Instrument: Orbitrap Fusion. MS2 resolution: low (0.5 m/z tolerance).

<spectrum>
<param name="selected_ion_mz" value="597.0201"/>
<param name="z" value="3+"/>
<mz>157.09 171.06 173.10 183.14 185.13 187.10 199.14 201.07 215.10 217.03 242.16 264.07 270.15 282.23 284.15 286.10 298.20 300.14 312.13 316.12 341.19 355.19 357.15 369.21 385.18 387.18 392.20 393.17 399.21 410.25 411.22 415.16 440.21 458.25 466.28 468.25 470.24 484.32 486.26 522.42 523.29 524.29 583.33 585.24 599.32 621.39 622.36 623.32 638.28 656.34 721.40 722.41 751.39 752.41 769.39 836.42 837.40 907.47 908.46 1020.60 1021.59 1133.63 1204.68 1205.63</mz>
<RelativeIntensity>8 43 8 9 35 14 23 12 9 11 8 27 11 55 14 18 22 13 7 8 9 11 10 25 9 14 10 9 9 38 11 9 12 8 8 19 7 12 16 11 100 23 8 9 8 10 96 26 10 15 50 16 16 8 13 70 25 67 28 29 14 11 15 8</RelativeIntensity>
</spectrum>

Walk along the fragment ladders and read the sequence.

Precursor at m/z 597.0201 and 3+, hence neutral mass 1788.038 Da.

y series (read from the C-terminus; start 19.018, water plus a proton):
y? 185.13: +166.11 = a stretch that the mass alone does not identify
y? 282.23: +97.10 = P
y? 410.25: +128.02 = K/Q
y? 523.29: +113.04 = L/I
y? 622.36: +99.07 = V
y? 721.40: +99.04 = V
y? 836.42: +115.02 = D
y? 907.47: +71.05 = A
y? 1020.60: +113.13 = L/I
y? 1133.63: +113.03 = L/I
y? 1204.68: +71.05 = A
Between the last y ion and the whole peptide (MH+): 584.37 = a stretch that the mass alone does not identify

b series, reading in from the N-terminus, initial value a proton (1.007):
b2 171.06: +170.05 = a gap that may be A + V, or G + L/I (this step gives no order)
b3 286.10: +115.04 = D
b4 387.18: +101.08 = T
b5 486.26: +99.08 = V
b6 585.24: +98.98 = V
b7 656.34: +71.10 = A
b8 769.39: +113.05 = L/I

Together the steps give [170.05]DTVVALLADVVL(K/Q)P[166.11], with each open stretch written as its mass. L = Leu or Ile.

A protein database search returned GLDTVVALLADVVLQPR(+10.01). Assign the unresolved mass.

170.05 = GL (calculated 170.106)
166.11 = R(+10.01) (calculated 166.109)
Whole peptide: calculated 1788.038 Da, measured 1788.038.

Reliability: 0.99
Ions assigned:
523.29: y4+
622.36: y5+
836.42: y7+
907.47: y8+
282.23: y2+
721.40: y6+
171.06: b2+
410.25: y3+
185.13: y1+
1020.60: y9+
908.46: y8+ isotope
623.32: y5+ isotope
837.40: y7+ isotope
369.21: b4-H2O+
524.29: y4+ isotope
468.25: b5-H2O+ or b10-H2O++
286.10: b3+
486.26: b5+
751.39: b8-H2O+
722.41: y6+ isotope
1204.68: y11+
656.34: b7+
387.18: b4+
1021.59: y9+ isotope
769.39: b8+
1133.63: y10+
411.22: y3+ isotope
392.20: y3-H2O+
638.28: b7-H2O+
385.18: b8++
585.24: b6+
1205.63: y11+ isotope
458.25: a5+
312.13: y5++